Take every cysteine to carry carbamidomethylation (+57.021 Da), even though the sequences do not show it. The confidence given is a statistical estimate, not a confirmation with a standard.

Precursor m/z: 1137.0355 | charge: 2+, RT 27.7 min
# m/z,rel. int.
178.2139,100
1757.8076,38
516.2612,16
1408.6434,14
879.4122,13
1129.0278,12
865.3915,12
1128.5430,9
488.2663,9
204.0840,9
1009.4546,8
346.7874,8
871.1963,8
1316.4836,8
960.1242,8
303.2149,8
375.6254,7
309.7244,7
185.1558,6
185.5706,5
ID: KQCVPHDQCACGVLTSEKR (0.60)
Annotated peaks:
y(2)+ 303.2149
a(4)+ 488.2663
b(4)+ 516.2612
b(7)+ 865.3915
y(15)++ 879.4122
y(12)+ 1408.6434
y(15)+ 1757.8076

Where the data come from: The sample material stems from Macaca mulatta. Sample details: material: depleted plasma; health: cortical injury of primary motor cortex; time: 14 days after injury (before second infusion). The proteins were cleaved with trypsin. Acquisition: HCD on Orbitrap Fusion Lumos.